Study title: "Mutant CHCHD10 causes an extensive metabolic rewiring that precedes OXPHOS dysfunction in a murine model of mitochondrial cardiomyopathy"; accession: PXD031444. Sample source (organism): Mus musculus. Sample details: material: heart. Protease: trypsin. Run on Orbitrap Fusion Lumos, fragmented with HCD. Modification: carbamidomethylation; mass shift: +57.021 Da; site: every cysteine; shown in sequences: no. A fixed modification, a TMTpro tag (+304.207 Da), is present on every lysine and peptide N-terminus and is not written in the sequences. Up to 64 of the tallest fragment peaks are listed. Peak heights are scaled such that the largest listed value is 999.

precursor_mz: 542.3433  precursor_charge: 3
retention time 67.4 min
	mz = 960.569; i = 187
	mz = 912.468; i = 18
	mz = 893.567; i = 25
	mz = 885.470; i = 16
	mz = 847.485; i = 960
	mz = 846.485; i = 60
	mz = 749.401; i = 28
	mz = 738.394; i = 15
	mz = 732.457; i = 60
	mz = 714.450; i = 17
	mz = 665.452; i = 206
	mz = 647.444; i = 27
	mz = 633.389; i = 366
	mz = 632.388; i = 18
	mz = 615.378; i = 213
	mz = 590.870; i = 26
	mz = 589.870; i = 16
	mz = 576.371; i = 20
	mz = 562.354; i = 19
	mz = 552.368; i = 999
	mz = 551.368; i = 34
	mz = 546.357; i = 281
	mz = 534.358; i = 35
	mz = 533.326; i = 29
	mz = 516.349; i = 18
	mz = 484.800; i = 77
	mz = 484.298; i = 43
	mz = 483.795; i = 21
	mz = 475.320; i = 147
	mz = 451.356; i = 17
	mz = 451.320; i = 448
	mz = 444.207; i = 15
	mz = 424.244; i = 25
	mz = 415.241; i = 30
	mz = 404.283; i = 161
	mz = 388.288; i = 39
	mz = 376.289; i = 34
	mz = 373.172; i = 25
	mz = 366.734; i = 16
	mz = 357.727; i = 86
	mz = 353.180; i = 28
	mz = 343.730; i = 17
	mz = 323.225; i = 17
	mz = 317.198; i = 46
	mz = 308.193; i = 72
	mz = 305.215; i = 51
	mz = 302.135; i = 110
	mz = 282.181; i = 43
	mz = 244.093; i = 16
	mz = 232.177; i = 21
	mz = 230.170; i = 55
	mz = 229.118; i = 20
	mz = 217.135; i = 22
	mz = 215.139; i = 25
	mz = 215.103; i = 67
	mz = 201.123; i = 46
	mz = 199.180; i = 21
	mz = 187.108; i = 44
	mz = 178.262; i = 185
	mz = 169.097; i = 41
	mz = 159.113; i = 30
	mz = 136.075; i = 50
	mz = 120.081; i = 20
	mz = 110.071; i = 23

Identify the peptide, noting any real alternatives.
VAASVDLITK, probability 99%

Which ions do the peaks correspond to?
y_2 at 552.368 | b_6 at 847.485 | y_1 at 451.320 | b_4 at 633.389 | b_3 at 546.357 | b_4-18 at 615.378 | y_3 at 665.452 | b_7 at 960.569 | b_1 at 404.283 | b_2 at 475.320 | SVD internal at 302.135 | VD internal at 215.103 | b_5 at 732.457 | whole tag at 305.215 | DL-28 internal at 201.123 | SV internal at 187.108 | SV-18 internal at 169.097 | y_2-18 at 534.358 | a_1 at 376.289 | SV-28 internal at 159.113 | y_3-18 at 647.444 | IT internal at 215.139 | y_5 at 893.567 | ASVD internal at 373.172 | DL internal at 229.118 | b_5-18 at 714.450

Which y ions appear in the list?
y1, y2, y3 and y5.

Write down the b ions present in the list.
b1, b2, b3, b4, b5, b6 and b7.

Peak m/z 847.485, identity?
The peak at m/z 847.485 is b_6: the first 6 residues (VAASVD), charge 1+.

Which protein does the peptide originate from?
Fatty acid synthase (Fasn, P19096), residues 2390 to 2399.